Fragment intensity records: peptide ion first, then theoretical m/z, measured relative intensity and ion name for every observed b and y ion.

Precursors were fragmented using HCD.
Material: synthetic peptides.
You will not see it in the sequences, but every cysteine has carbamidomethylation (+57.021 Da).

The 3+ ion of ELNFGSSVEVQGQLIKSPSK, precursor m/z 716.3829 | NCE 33
957.5728 / 100 = y9
418.2296 / 82 = y4
822.4518 / 82 = y16(2+)
331.1976 / 79 = y3
546.3246 / 68 = y5
1085.6313 / 61 = y10
243.1339 / 55 = b2
1313.7423 / 47 = y12
357.1768 / 45 = b3
953.0074 / 38 = y18(2+)
657.3748 / 36 = y12(2+)
1184.6997 / 36 = y11
147.1128 / 33 = y1
895.9860 / 27 = y17(2+)
659.4086 / 26 = y6
750.4250 / 24 = y14(2+)
772.4927 / 24 = y7
592.8535 / 14 = y11(2+)
706.9090 / 12 = y13(2+)
793.9410 / 12 = y15(2+)

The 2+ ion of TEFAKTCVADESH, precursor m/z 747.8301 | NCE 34
156.0768 / 100 = y1
231.0975 / 92 = b2
243.1088 / 42 = y2
378.1660 / 38 = b3
918.3622 / 32 = y8
558.2155 / 23 = y5
817.3145 / 15 = y7
487.1783 / 14 = y4
1046.4572 / 14 = y9
372.1514 / 13 = y3
632.7850 / 13 = y11(2+)
449.2031 / 11 = b4
657.2839 / 11 = y6
1117.4943 / 10 = y10
523.7322 / 9 = y9(2+)
678.3457 / 8 = b6
559.2507 / 6 = y10(2+)
1264.5626 / 5 = y11
577.2980 / 4 = b5
1123.5088 / 4 = b10
838.3763 / 3 = b7
937.4448 / 2 = b8
1008.4819 / 2 = b9
1339.5835 / 2 = b12
697.3063 / 1 = y12(2+)

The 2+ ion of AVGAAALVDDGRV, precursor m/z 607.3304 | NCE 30
844.4523 / 100 = y8
1043.5480 / 93 = y11
915.4894 / 87 = y9
660.3311 / 83 = y6
773.4152 / 77 = y7
228.1343 / 54 = b3
299.1714 / 36 = b4
171.1128 / 33 = b2
370.2085 / 22 = b5
441.2456 / 20 = b6
986.5266 / 13 = y10
118.0863 / 7 = y1
458.2484 / 5 = y9(2+)
422.7298 / 4 = y8(2+)